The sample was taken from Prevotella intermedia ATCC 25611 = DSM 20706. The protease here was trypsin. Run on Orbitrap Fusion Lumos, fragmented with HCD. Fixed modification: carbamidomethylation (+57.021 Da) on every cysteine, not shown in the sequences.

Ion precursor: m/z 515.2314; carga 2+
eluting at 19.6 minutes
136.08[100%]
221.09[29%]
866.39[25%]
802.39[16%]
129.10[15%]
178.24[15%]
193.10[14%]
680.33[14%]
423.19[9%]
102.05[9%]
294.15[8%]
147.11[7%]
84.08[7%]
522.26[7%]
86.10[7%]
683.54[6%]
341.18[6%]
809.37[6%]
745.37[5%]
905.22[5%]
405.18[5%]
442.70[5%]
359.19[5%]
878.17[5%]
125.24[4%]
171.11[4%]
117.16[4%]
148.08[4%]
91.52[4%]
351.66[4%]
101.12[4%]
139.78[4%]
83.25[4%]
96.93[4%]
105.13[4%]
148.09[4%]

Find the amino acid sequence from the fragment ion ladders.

The neutral mass of the precursor (m/z 515.2314, 2+) is 1028.448 Da.

y series from the C-terminal end, starting value H2O + H+ (19.018):
y1 147.11: +128.09 = K
y2 294.15: +147.04 = M(+15.99)
y3 423.19: +129.04 = E
y4 522.26: +99.07 = V
y6 680.33: +158.07 = a gap consistent with A + S, or G + T
y7 809.37: +129.04 = E
y8 866.39: +57.02 = G
MH+ exceeds the last y ion by 163.07, corresponding to Y

Putting the steps together: YGE<gap 158.07>VEM(ox)K. This is not a full sequence.

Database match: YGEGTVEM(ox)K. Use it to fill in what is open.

Gap 158.07 -> GT (158.069)
The whole peptide comes to 1028.448 Da, against 1028.448 measured.

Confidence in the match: very strong
Marked peaks: 84.08: immonium K-NH3 | 102.05: immonium E | 129.10: y1-H2O+ | 136.08: immonium Y | 147.11: y1+ | 193.10: a2+ | 221.09: b2+ | 294.15: y2+ | 359.19: y3-CH4SO+ | 405.18: y3-H2O+ | 423.19: y3+ | 522.26: y4+ | 680.33: y6+ | 745.37: y7-CH4SO+ | 802.39: y8-CH4SO+ | 809.37: y7+ | 866.39: y8+